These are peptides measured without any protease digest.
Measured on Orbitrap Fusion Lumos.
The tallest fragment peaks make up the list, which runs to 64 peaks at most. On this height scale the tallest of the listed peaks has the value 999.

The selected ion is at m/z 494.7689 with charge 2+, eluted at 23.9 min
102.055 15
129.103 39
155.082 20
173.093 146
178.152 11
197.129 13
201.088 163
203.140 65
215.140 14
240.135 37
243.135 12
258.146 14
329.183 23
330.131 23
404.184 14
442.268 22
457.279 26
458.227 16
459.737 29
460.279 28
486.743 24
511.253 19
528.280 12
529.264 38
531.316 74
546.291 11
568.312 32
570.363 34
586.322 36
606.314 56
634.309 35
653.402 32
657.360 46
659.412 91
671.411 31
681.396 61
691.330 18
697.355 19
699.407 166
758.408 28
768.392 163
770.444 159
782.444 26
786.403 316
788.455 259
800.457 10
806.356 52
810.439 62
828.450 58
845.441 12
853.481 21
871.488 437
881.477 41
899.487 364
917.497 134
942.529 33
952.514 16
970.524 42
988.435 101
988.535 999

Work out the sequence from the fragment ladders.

Charge 2+ and m/z 494.7689 put the neutral mass of the precursor at 987.523 Da.

y-ion ladder, read starting at the C-terminus, from H2O plus a proton (19.018):
y2 203.140: +184.122 = a mass that would fit A + L/I
y4 460.279: +257.139 = a mass that would fit E + K, or R + T
y5 531.316: +71.037 = A
y6 659.412: +128.096 = K
y7 788.455: +129.043 = E
y8 917.497: +129.042 = E
Mass difference, last y ion to MH+: 71.03 = A

b series, reading in from the N-terminus, initial value a proton (1.007):
b2 201.088: +200.081 = a mass that would fit A + E, or C + P
b3 330.131: +129.043 = E
b4 458.227: +128.096 = K
b5 529.264: +71.037 = A
b6 657.360: +128.096 = K
b7 786.403: +129.043 = E
b8 899.487: +113.084 = L/I
What is left from the last b ion to MH+ less water: 71.03 = A

The spectrum is assigned to AEEKAKEIA, calculated mass 987.524 Da. The mass differences alone cannot distinguish L from I.

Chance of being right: 99%
Ions assigned:
203.14 y2+
460.28 y4+
531.32 y5+
659.41 y6+
788.46 y7+
917.50 y8+
201.09 b2+
330.13 b3+
458.23 b4+
529.26 b5+
657.36 b6+
329.18 b6++
786.40 b7+
899.49 b8+
442.27 y4-H2O+
770.44 y7-H2O+
511.25 b5-H2O+
768.39 b7-H2O+
881.48 b8-H2O+
173.09 a2+
758.41 a7+
871.49 a8+
988.54 precursor+
215.14 int EI-CO
240.14 int EK-H2O
243.14 int EI
258.15 int EK
457.28 int EKAK
102.06 imm E